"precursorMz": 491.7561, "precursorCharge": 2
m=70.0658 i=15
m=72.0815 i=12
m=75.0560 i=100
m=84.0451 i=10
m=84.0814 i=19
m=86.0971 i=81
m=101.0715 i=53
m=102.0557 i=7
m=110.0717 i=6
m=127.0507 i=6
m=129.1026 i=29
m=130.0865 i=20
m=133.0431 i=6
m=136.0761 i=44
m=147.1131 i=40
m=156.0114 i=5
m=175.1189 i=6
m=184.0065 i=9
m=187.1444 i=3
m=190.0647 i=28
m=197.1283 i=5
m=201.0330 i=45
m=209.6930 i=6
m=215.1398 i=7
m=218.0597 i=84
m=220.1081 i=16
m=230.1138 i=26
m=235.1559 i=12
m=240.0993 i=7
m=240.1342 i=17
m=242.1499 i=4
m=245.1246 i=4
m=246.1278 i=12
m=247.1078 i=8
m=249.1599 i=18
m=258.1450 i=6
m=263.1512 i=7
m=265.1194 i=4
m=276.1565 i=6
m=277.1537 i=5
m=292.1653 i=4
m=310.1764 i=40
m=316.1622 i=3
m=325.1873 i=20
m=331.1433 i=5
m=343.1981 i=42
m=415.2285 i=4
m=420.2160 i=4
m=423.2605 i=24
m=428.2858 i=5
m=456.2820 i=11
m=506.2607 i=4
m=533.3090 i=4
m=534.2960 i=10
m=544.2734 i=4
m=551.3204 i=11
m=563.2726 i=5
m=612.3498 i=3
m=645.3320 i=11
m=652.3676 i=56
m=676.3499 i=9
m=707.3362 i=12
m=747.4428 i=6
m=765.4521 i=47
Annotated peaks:
ion	m/z
y(1)	147.1131
y(2)	310.1764
y(3)	423.2605
y(4)	551.3204
y(5)	652.3676
y(6)	765.4521
b(2)	218.0597
b(3)	331.1433
y(1)-H2O	129.1026
y(1)-NH3	130.0865
y(2)-H2O	292.1653
y(4)-H2O	533.3090
y(4)-NH3	534.2960
y(6)-H2O	747.4428
a(2)	190.0647
internal LT-CO	187.1444
internal LT-H2O	197.1283
internal LT	215.1398
internal TQ	230.1138
internal QL	242.1499
internal LY-CO	249.1599
internal LY	277.1537
internal LTQ-H2O	325.1873
internal LTQ	343.1981
internal LTQL	456.2820
internal TQLY	506.2607
Imm-Q-NH3	84.0451
Imm-K-NH3	84.0814
Imm-L/I	86.0971
Imm-Q	101.0715
Imm-C(cam)	133.0431
Imm-Y	136.0761
First choice: GC(cam)LTQLYK 0.99
Modifications: carbamidomethylation on C2; Monoisotopic mass: 981.4954 Da; Precursor error: +2.3 ppm; Precursor neutral mass: 981.498 Da; Peptide ends: one end was not made by the enzyme; Residues the ladder does not order: G1-C2

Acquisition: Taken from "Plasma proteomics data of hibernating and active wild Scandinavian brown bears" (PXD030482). Material from Ursus arctos arctos was analysed. The enzyme used for digestion was trypsin. Instrument = Q Exactive HF; fragmentation = HCD.